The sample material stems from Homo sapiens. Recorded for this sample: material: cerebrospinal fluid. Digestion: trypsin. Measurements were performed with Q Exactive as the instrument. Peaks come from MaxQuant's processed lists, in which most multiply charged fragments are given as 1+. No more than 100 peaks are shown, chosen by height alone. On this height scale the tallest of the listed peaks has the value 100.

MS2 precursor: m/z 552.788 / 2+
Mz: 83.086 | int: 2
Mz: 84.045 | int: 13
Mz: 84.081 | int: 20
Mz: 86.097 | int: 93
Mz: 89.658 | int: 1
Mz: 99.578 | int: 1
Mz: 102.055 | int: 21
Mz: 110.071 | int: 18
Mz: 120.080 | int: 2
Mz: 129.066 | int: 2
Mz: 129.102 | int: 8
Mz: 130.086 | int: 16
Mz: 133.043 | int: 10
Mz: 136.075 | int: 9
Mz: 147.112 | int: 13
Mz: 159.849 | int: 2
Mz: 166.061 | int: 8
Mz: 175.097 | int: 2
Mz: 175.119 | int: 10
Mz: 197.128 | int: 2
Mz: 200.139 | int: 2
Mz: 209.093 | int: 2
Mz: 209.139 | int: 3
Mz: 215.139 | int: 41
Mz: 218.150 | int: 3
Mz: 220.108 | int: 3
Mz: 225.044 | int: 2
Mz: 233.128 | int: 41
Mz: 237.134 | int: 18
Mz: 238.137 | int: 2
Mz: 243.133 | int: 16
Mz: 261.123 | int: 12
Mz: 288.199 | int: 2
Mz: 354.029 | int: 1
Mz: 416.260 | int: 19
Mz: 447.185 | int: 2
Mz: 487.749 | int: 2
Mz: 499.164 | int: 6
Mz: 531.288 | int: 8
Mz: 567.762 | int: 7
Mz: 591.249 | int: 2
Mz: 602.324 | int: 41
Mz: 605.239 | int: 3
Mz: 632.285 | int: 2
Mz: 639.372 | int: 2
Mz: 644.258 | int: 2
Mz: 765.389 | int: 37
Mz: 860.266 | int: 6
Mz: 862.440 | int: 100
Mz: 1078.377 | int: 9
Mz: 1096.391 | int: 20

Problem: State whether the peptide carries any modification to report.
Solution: No.

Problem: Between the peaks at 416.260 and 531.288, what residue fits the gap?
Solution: It works out to 115.028, which fits aspartate (D) (residue mass 115.027).

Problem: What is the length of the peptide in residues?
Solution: 9 residues in total.

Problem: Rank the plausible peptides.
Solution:
  LEPYADQLR (very strong, 99%)

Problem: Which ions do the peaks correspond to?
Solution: immonium E-H2O at 84.045 | immonium L/I at 86.097 | immonium E at 102.055 | immonium Y at 136.075 | y1 at 175.119 | a2 at 215.139 | int PY-CO at 233.128 | b2 at 243.133 | int PY at 261.123 | y2 at 288.199 | y3 at 416.260 | int PYAD at 447.185 | y4 at 531.288 | y5 at 602.324 | y6 at 765.389 | y7 at 862.440

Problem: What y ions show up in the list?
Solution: y1, y2, y3, y4, y5, y6 and y7.

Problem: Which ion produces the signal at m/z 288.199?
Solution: The peak at m/z 288.199 is the ion y2, which here means the last 2 residues (LR), charge 1+.

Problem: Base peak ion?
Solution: m/z 862.440 is y7: the last 7 residues (PYADQLR), charge 1+.

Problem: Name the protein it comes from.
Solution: Apolipoprotein A-IV (APOA4, P06727), residues 135 to 143.